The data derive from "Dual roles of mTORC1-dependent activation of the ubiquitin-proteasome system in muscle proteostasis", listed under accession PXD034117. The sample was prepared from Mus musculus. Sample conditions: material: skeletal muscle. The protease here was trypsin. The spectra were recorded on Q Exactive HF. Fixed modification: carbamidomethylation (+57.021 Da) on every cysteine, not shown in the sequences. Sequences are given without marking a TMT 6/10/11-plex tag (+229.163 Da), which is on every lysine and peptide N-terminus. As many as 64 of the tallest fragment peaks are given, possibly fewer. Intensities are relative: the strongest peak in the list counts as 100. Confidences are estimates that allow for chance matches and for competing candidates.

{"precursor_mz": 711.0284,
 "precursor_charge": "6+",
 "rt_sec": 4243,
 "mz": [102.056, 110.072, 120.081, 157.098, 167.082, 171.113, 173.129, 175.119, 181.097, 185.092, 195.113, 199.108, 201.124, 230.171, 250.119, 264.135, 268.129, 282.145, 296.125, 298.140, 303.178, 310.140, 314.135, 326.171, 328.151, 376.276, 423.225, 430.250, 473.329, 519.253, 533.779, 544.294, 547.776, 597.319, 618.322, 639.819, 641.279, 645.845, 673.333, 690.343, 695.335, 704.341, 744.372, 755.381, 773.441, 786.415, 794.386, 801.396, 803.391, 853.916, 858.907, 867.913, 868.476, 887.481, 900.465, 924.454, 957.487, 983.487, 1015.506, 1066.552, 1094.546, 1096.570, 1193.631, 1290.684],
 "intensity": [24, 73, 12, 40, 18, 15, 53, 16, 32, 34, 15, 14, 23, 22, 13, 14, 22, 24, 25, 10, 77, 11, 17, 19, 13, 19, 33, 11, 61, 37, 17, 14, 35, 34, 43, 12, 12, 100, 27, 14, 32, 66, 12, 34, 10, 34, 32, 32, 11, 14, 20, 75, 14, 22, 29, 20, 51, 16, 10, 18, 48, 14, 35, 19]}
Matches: {"AENEAGVGHPSEPTEILSIEDPTSPPSPPLDLHVTDAGR": "very high"}
Modified residues: only the fixed ones
Molecular formula: C181[13C]4H291N48[15N]O66
Calculated monoisotopic mass: 4260.1025 Da
Explained intensity: 87%
Bonds covered: 23 of 38
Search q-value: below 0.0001
Neutral mass: 4260.127 Da
Order taken from the database: A1-E2, P10-S11, P13-T14, L17-S24, P25-S27, D31-L32, T35-D36, A37-G38
What each peak is: {"102.056": "immonium E", "110.072": "immonium H", "157.098": "internal GV", "167.082": "internal PS-H2O", "171.113": "internal PT-CO", "173.129": "internal LS-CO", "175.119": "y1", "181.097": "internal PT-H2O", "185.092": "internal PS", "195.113": "internal PP", "199.108": "internal PT", "201.124": "internal LS", "230.171": "tag ion", "264.135": "internal SPP-H2O", "282.145": "internal SPP", "296.125": "internal PSE-H2O", "303.178": "y3", "310.140": "internal EPT-H2O", "314.135": "internal PSE", "326.171": "internal PLD", "328.151": "internal EPT", "423.225": "internal PPLD", "430.250": "b2", "519.253": "y5", "544.294": "b3", "547.776": "b9++", "597.319": "y11++", "618.322": "y6", "639.819": "b11++", "641.279": "internal PSEPTE", "645.845": "y12++", "673.333": "b4", "695.335": "b12-H2O++", "704.341": "b12++", "744.372": "b5", "755.381": "y7", "786.415": "y15++", "794.386": "b14-H2O++", "801.396": "b6", "803.391": "b14++", "858.907": "b15-H2O++", "867.913": "b15++", "900.465": "b7", "924.454": "b16++", "957.487": "b8", "983.487": "y9", "1015.506": "b18-H2O++", "1066.552": "a9", "1094.546": "b9", "1096.570": "y10", "1193.631": "y11", "1290.684": "y12"}